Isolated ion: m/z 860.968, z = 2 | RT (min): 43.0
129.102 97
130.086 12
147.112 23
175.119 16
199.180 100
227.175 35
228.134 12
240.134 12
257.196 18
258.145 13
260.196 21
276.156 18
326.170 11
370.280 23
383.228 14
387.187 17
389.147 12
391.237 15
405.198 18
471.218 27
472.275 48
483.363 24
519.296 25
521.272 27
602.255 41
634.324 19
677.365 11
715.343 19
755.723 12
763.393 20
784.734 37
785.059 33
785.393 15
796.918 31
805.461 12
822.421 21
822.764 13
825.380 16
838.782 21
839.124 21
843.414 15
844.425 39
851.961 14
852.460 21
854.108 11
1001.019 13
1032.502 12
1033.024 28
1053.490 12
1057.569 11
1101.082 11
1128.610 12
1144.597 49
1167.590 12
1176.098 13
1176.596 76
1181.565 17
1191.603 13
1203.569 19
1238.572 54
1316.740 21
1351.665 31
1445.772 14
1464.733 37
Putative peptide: KKLIGQEVC(cam)FIEEK, 99%
Molecular formula: C77H129N19O23S
Monoisotopic mass: 1719.9229 Da
Intensity explained: 35%
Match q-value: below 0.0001
Observed mass: 1719.921 Da
Residues the ladder does not order: E7-V8, C9-I11
Peak annotations:
129.102 97 y1-H2O
130.086 12 y1-NH3
147.112 23 y1
175.119 16 ?
199.180 100 ?
227.175 35 ?
228.134 12 ?
240.134 12 ?
257.196 18 b2
258.145 13 y2-H2O
260.196 21 ?
276.156 18 y2
326.170 11 ?
370.280 23 b3
383.228 14 ?
387.187 17 y3-H2O
389.147 12 int(EVC(cam))
391.237 15 ?
405.198 18 y3
471.218 27 ?
472.275 48 ?
483.363 24 b4
519.296 25 ?
521.272 27 ?
602.255 41 ?
634.324 19 ?
677.365 11 ?
715.343 19 ?
755.723 12 ?
763.393 20 ?
784.734 37 ?
785.059 33 ?
785.393 15 ?
796.918 31 y13^2
805.461 12 ?
822.421 21 ?
822.764 13 ?
825.380 16 y6
838.782 21 ?
839.124 21 ?
843.414 15 ?
844.425 39 ?
851.961 14 p-H2O^2
852.460 21 p-NH3^2
854.108 11 ?
1001.019 13 ?
1032.502 12 ?
1033.024 28 ?
1053.490 12 y8
1057.569 11 ?
1101.082 11 ?
1128.610 12 ?
1144.597 49 ?
1167.590 12 ?
1176.098 13 ?
1176.596 76 ?
1181.565 17 y9
1191.603 13 ?
1203.569 19 ?
1238.572 54 y10
1316.740 21 b11
1351.665 31 y11
1445.772 14 b12
1464.733 37 y12

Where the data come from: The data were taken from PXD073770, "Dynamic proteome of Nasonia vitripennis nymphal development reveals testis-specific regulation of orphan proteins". Sampled organism(s): Nasonia vitripennis. Proteins were subjected to digestion with trypsin. Acquired on Q Exactive HF.